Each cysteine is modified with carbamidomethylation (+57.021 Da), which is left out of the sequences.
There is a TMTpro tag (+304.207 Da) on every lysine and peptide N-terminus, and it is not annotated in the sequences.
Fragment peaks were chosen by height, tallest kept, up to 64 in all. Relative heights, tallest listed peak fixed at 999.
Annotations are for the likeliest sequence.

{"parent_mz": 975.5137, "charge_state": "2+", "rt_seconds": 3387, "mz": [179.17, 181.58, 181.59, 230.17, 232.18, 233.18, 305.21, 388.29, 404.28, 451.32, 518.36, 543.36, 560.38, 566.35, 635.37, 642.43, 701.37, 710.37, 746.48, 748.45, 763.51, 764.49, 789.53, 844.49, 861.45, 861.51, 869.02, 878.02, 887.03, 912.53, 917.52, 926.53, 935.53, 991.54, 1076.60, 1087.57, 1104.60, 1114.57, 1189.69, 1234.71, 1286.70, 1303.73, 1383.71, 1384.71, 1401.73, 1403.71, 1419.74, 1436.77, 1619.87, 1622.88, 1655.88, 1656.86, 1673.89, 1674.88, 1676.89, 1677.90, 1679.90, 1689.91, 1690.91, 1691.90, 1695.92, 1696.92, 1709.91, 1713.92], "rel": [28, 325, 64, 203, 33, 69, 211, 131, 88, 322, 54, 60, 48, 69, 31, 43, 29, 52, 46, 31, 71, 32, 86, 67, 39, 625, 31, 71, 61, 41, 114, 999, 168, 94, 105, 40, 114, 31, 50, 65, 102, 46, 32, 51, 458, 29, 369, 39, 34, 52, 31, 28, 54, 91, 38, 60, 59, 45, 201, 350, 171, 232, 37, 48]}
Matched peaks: y1 at 451.32; y2 at 566.35; b1 at 404.28; b2 at 560.38; b4 at 746.48; b5 at 861.51; b7 at 1104.60; y3-H3PO4 at 635.37; y4-H3PO4 at 748.45; y6-H3PO4 at 991.54; b2-NH3 at 543.36; b3-NH3 at 642.43; b5-NH3 at 844.49; b7-NH3 at 1087.57; b9-H3PO4 at 1286.70; b10-H3PO4 at 1401.73; b10-H3PO4^2 at 701.37; a7 at 1076.60; parent-H3PO4^2 at 926.53; tag ion at 305.21
Top hit: VRVSDNELS[+79.9663]DK (very strong)
PTMs: phosphorylation on S9; Molecular formula: C67[13C]14H139N18[15N]4O30P; Calculated monoisotopic mass: 1949.0116 Da; Error: +0.6 ppm; Organism: Plasmodium falciparum; Measured neutral mass: 1949.013 Da; Residues whose order the peaks leave open: V3-S4, N6-E7, L8-S9

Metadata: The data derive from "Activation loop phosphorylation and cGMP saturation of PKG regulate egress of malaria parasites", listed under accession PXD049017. This one is from Plasmodium falciparum 3D7. Saponin-lysed schizonts, urea extraction, LysC/trypsin digestion, TMTpro 18-plex labelling, SMOAC (TiO2 and Fe-NTA) phosphopeptide enrichment, high-pH reversed-phase fractionation; nanoLC on 50 cm EASY-Spray column, Orbitrap DDA with HCD MS2 and SPS MS3. Conditions of this sample: strain: 3D7; material: schizonts; treatment: compound 2 for 2 h then washout for 15 min; extract: phosphopeptides (SMOAC TiO2 and Fe-NTA), high pH reversed-phase fraction; tmt mix: PKG-GFP control, pkg T695A and pkg T695E lines (rapamycin treated), 3 biological x 2 technical replicates; fraction: 4. The digestion used trypsin. Acquired on Orbitrap Eclipse with HCD.